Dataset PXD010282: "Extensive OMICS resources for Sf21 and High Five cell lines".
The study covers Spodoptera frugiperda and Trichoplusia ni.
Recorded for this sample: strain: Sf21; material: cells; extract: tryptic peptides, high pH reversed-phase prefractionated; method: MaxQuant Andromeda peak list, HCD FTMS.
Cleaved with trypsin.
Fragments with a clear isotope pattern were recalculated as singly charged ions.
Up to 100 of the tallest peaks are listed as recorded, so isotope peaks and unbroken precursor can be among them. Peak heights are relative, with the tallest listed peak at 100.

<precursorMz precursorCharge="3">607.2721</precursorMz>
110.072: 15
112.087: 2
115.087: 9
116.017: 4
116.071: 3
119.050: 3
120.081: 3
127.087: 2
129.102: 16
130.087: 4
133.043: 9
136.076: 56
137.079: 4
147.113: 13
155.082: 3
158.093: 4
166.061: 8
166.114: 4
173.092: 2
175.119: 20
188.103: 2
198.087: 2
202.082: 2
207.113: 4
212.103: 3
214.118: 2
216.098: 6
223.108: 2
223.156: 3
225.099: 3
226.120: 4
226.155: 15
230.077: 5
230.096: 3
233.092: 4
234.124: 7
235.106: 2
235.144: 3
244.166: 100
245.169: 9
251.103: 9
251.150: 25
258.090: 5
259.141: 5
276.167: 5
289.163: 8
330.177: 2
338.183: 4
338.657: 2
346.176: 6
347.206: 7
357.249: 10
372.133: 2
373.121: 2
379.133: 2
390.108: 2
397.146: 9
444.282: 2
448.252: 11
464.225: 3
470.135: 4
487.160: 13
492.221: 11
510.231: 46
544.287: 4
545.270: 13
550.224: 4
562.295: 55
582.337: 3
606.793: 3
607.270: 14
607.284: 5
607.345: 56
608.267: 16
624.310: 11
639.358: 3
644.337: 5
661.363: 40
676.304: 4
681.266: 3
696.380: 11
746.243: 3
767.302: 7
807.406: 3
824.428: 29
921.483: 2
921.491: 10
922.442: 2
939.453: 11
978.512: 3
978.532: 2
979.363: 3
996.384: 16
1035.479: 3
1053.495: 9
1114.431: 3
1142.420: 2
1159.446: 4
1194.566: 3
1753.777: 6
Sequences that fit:
* IHSGDPC[Carbamidomethyl]NDYVNTATR: 99%
PTMs: carbamidomethylation on C7
Elemental formula: C74H114N24O28S
Calculated mass: 1818.7955 Da
Precursor mass error: -0.6 ppm
Marked peaks: {"136.08": "imm(Y)", "562.30": "y5", "510.23": "b5", "661.36": "y6", "824.43": "y7", "251.15": "b2", "175.12": "y1", "996.38": "b9", "110.07": "imm(H)", "607.27": "p(3+)", "487.16": "int(DPC[Carbamidomethyl]N)", "545.27": "y5-17", "448.25": "y4", "492.22": "b5-18", "939.45": "y8", "1053.50": "y9", "397.15": "int(HSGD)", "133.04": "imm(C(cam))", "347.21": "y3", "216.10": "int(NT)", "276.17": "y2", "230.08": "int(ND)", "258.09": "int(PC[Carbamidomethyl])", "644.34": "y6-17", "259.14": "y2-17", "158.09": "y1-17", "137.08": "imm(Y)+i", "1159.45": "b10", "338.18": "b3", "544.29": "y5-18", "155.08": "int(TA-18)", "1035.48": "y9-18", "979.36": "b9-17", "230.10": "int(PC[Carbamidomethyl]-28)", "225.10": "int(HS)", "223.16": "a2", "807.41": "y7-17", "330.18": "y3-17", "1142.42": "b10-17", "198.09": "int(NT-18)", "188.10": "int(NT-28)", "372.13": "int(PC[Carbamidomethyl]N)", "112.09": "imm(R-17)", "202.08": "int(ND-28)", "390.11": "int(C[Carbamidomethyl]ND)", "173.09": "int(TA)", "214.12": "int(VN)", "373.12": "int(DPC[Carbamidomethyl])"}